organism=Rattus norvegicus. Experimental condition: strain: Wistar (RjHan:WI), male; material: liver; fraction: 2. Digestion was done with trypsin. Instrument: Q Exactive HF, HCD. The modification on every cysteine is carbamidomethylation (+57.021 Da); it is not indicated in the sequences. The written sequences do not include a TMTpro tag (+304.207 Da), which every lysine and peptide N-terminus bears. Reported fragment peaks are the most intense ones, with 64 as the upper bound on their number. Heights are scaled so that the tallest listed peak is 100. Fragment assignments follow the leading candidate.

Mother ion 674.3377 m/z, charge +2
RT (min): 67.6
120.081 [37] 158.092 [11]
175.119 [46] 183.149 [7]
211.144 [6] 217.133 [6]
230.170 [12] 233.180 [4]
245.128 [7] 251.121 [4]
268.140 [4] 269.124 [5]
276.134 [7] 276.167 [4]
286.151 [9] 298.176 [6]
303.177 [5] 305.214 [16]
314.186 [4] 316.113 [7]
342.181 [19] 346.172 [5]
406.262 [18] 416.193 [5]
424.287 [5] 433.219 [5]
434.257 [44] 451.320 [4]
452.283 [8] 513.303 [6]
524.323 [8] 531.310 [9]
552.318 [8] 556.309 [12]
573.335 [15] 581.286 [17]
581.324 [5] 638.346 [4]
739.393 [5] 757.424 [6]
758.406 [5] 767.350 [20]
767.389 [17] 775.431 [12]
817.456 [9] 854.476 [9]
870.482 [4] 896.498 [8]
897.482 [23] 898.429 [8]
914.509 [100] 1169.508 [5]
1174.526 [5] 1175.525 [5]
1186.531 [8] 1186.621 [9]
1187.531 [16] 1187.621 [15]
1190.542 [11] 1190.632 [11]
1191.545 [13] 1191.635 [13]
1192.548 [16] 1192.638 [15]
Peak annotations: y1 +R at 175.119; y2 +Q at 303.177; y4 +MF at 581.286; y6 +GE at 767.350; b1 +F at 452.283; b2 +E at 581.324; b3 +G at 638.346; b4 +E at 767.389; b5 +M at 898.429; y1-NH3 at 158.092; y2-NH3 at 286.151; y3-NH3 at 433.219; a1 at 424.287; a4 at 739.393; EGE internal at 316.113; immonium F at 120.081; intact tag at 305.214
Possible identities:
#1 FEGEMFQR [almost certain, 99%]
PTMs: only the fixed ones
Share of listed intensity explained: 29%
Bond coverage: 7 of 7
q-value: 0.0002
Precursor neutral mass: 1346.661 Da
Stretches of unproven order: none
Likely interfering peptide: EPPFPLSTR, charge 2, m/z 674.38; its peaks: y2 at 276.167; b2 at 531.310; y5 at 573.335; b4 at 775.431; y7 at 817.456; y8 at 914.509